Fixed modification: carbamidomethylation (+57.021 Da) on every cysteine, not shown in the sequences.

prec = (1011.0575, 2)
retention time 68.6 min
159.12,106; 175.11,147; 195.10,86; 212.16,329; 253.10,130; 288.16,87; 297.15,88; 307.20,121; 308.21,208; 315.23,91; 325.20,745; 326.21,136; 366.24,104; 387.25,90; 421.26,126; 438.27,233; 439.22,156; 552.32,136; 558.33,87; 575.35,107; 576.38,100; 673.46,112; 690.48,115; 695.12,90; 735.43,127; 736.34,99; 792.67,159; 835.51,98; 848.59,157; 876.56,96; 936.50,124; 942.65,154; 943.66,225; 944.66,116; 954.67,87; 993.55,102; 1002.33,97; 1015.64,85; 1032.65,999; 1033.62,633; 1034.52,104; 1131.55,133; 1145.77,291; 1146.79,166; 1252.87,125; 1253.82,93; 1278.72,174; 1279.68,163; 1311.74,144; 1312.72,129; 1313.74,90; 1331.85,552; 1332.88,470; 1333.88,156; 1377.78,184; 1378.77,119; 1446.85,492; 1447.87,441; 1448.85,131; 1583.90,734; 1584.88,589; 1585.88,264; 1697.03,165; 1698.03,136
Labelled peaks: y9 1032.65, b3 325.20, y13 1583.90, y9 13C 1033.62, y13 13C 1584.88, y11 1331.85, y12 1446.85, y11 13C 1332.88, y12 13C 1447.87, b2 212.16, y10 1145.77, b4 438.27, b3-NH3 308.21, y10 13C 1146.79, y14 1697.03, y13^2+ 792.67, y7 848.59, y1 175.11, y14 13C 1698.03, y6 735.43, b4-NH3 421.26, b3-H2O 307.20, b6 690.48, b6-NH3 673.46, b5 575.35, W immonium 159.12, precursor-H2O^2+ 1002.33, b7 876.56, y3 387.25, a3 297.15, y2 288.16, b5-NH3 558.33, b2-NH3 195.10, y9-NH3 1015.64
Top candidate: NPLIHDWLPSIGYQVLR, probability 99%
Modified residues: none | Mass error: +5.4 ppm | Share of listed intensity explained: 70% | Bond coverage: 12 of 16 | Protein match: 3-hydroxyacyl-CoA dehydrogenase C-terminal domain-containing protein (Tb10.70.3190, Q38BJ2) | Taxon: Trypanosoma brucei | Precursor neutral mass: 2020.100 Da | Order not fixed by the main ion series: N1-P2, P9-S10, G12-Q14

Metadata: The sample was prepared from Trypanosoma brucei. The study asks how the organizer protein RESC14 shapes protein interactions within the RNA editing substrate binding complex in Trypanosoma brucei mitochondria. RESC6 and RESC8 were TurboID-tagged in a RESC14 RNAi background, biotinylated mitochondrial proteins were pulled down with streptavidin, and the parental 29-13 cells served as the negative control. Sample conditions: strain: procyclic form 29-13; material: mitochondrial extract; extract: streptavidin pulldown of biotinylated proteins; genotype: RESC6-TurboID, RESC14 RNAi. The protein sample was treated with trypsin for digestion. Instrument = Orbitrap Fusion Lumos; fragmentation = HCD. Expect fragment mass errors of up to 0.5 m/z.